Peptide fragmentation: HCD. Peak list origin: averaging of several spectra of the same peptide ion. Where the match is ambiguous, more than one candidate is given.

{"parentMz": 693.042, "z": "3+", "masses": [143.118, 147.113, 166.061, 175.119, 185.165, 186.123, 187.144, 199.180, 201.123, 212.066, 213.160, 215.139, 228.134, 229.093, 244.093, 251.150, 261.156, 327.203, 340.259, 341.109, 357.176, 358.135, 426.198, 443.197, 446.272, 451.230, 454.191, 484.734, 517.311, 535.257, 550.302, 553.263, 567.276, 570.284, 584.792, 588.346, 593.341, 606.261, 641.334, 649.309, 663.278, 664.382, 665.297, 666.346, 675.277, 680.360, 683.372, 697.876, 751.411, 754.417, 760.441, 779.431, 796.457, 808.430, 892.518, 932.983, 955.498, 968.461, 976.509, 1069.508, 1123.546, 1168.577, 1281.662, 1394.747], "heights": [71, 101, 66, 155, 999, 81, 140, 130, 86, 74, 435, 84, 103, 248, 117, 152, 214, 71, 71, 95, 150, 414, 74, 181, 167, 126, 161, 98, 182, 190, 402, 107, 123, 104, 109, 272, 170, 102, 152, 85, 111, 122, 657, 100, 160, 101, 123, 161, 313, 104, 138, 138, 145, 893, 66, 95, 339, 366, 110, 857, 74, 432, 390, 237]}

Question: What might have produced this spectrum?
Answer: VLNNEIILVTC[+57.0215]GSAFKNKG
Confidence in the match: confident

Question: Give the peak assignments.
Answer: 185.165 [a(2)], 186.123 [y(2)-H2O], 201.123 [internal VT], 213.160 [b(2)], 228.134 [internal LN], 229.093 [internal NN], 244.093 [internal NE], 327.203 [b(3)], 340.259 [internal IIL], 357.176 [internal NEI], 358.135 [internal NNE], 446.272 [y(4)], 484.734 [y(9)++], 535.257 [y(10)++], 553.263 [b(5)-NH3], 570.284 [b(5)], 584.792 [y(11)++], 593.341 [y(5)], 641.334 [y(12)++], 664.382 [y(6)], 666.346 [b(6)-NH3], 683.372 [b(6)], 697.876 [y(13)++], 751.411 [y(7)], 754.417 [y(14)++], 779.431 [b(7)-NH3], 796.457 [b(7)], 808.430 [y(8)], 892.518 [b(8)-NH3], 932.983 [y(17)++], 968.461 [y(9)], 1069.508 [y(10)], 1168.577 [y(11)], 1281.662 [y(12)], 1394.747 [y(13)]

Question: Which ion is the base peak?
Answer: The annotation at m/z 185.165 is a(2), which stands for the first 2 residues (VL), charge 1+, minus CO.

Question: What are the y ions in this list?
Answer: y4, y5, y6, y7, y8, y9, y10, y11, y12, y13, y14 and y17.

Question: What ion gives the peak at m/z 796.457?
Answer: Ion b(7) is the peak at m/z 796.457: the first 7 residues (VLNNEII), charge 1+.